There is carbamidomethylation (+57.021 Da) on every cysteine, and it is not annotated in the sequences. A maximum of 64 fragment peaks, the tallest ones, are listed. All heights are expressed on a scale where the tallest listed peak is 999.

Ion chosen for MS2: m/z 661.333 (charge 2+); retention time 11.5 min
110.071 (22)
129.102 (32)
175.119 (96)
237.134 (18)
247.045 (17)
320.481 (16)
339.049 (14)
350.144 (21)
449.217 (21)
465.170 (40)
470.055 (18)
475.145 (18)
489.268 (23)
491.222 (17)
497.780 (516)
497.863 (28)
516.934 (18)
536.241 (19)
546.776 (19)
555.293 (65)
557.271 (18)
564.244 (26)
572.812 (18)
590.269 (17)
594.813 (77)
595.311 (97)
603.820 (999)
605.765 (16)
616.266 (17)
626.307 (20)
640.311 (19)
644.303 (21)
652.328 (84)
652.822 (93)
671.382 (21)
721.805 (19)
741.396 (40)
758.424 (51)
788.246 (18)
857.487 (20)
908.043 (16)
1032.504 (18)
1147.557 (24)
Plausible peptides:
1) DPDHVSTAPARR [0.99]
PTMs: none
Elemental formula: C54H88N20O19
Peaks accounted for: 175.119 [y1 +R] | 671.382 [y6] | 758.424 [y7 +S] | 857.487 [y8 +V] | 497.780 [y9++ +H] | 555.293 [y10++ +D] | 603.820 [y11++ +P] | 465.170 [b4] | 564.244 [b5 +V] | 1147.557 [b11] | 741.396 [y7-NH3] | 489.268 [y9-NH3++] | 546.776 [y10-NH3++] | 594.813 [y11-H2O++] | 595.311 [y11-NH3++] | 652.328 [precursor-H2O++] | 652.822 [precursor-NH3++] | 237.134 [HV internal] | 350.144 [PDH internal] | 110.071 [imm H]

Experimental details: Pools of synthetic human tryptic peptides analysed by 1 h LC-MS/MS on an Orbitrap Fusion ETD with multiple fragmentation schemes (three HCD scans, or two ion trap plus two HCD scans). Sample details: run type: standard. Fragmentation: HCD. Sample: chemically synthesised peptides.